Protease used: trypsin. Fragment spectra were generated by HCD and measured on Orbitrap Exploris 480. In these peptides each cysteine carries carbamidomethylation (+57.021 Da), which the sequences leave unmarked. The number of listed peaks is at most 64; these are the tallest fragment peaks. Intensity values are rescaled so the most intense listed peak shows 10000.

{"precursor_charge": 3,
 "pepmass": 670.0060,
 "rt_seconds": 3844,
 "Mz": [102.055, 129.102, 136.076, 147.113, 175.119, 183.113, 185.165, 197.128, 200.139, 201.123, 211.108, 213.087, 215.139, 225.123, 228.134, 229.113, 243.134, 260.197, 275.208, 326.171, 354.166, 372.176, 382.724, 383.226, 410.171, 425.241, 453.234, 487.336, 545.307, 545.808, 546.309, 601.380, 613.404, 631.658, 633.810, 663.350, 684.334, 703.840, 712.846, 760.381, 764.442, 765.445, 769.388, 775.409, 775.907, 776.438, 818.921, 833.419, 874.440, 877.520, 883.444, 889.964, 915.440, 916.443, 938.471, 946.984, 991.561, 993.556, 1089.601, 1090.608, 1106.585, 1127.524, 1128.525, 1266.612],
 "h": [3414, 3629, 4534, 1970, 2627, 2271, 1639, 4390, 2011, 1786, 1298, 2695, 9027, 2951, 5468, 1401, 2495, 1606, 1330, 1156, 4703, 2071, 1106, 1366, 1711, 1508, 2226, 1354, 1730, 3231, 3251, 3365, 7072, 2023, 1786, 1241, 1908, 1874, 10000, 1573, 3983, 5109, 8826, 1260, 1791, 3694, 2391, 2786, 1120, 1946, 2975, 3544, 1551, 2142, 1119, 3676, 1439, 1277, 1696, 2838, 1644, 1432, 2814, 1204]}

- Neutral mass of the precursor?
  It comes to 2006.996 Da, via (m/z − 1.00728) × 3.

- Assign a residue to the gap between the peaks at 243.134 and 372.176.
  The peaks are 129.042 apart, matching glutamate (E) with residue mass 129.043.

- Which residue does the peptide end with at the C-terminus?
  K = lysine.

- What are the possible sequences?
  - EIEVLGTCDNTYPLQKK (0.99)

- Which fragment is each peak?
  m/z 102.055: a1+
m/z 129.102: y1-H2O+
m/z 136.076: imm Y
m/z 147.113: y1+
m/z 215.139: a2+
m/z 225.123: b2-H2O+
m/z 243.134: b2+
m/z 275.208: y2+
m/z 354.166: b3-H2O+
m/z 372.176: b3+
m/z 453.234: b4-H2O+
m/z 613.404: y5+
m/z 633.810: y10++
m/z 684.334: y11++
m/z 703.840: y12-H2O++
m/z 712.846: y12++
m/z 760.381: y13-H2O++
m/z 769.388: y13++
m/z 818.921: y14++
m/z 874.440: y15-H2O++
m/z 877.520: y7+
m/z 883.444: y15++
m/z 991.561: y8+
m/z 1106.585: y9+
m/z 1266.612: y10+

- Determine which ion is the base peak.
  m/z 712.846 is due to y12++, that is, the last 12 residues (GTCDNTYPLQKK), charge 2+.

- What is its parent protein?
  Asparagine--tRNA ligase (asnS, Q8A0Z8, Bacteroides thetaiotaomicron), residues 96 to 112 (shared; other genes: 2).

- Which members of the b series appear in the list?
  b2 and b3.

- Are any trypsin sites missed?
  It contains 1, located after K16.